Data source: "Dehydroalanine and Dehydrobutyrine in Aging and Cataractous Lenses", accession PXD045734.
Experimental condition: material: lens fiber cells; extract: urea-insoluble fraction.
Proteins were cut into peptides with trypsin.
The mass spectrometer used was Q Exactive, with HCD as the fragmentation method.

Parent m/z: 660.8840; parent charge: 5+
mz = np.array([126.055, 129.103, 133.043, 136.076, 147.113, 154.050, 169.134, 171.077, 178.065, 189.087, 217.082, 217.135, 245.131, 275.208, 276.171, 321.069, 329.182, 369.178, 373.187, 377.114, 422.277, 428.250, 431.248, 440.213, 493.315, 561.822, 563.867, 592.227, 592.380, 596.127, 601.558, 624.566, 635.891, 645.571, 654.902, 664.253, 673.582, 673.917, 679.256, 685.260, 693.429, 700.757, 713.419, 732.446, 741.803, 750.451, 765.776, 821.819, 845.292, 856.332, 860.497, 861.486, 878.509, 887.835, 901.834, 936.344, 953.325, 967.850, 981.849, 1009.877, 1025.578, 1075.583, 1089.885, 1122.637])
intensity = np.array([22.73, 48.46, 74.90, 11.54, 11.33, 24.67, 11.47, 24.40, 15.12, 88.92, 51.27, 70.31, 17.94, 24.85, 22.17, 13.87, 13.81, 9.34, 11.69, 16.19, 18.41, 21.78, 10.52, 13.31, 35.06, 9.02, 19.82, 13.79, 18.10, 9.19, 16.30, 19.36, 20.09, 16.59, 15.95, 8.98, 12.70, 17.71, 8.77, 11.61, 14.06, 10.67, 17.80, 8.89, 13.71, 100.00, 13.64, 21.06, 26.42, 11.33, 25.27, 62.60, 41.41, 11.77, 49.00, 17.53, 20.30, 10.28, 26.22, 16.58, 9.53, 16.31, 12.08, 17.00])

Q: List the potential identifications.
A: SEC(+57.02)C(+57.02)C(+57.02)DGGRGWGPHC(+57.02)EIC(+57.02)PFQGTVAFKK - 99%

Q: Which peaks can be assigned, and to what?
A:
750.451: y7
189.087: a2
133.043: immonium C(cam)
217.135: internal PF-CO
861.486: y8-NH3
217.082: b2
129.103: y1-H2O
878.509: y8
493.315: y4
860.497: y8-H2O
275.208: y2
276.171: internal FK
953.325: b16++
635.891: b16+++
422.277: y3
592.380: y5
245.131: internal PF
673.917: b17+++ M+1
1122.637: y10
1009.877: b17++
377.114: b3
693.429: y6
321.069: internal C(+57.02)C(+57.02)
329.182: internal GTVA
673.582: b17+++
1089.885: b18++
373.187: internal PFQ
147.113: y1
431.248: y8-NH3++
1025.578: y9
596.127: internal C(+57.02)C(+57.02)C(+57.02)D
561.822: y10++
732.446: y7-H2O

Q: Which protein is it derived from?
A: Fibrillin-1 (FBN1, P35555), residues 2361 to 2388.

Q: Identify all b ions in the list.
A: b2, b3, b16, b17 and b18.

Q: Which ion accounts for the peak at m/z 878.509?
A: At m/z 878.509 the ion is y8, which denotes the last 8 residues (QGTVAFKK), charge 1+.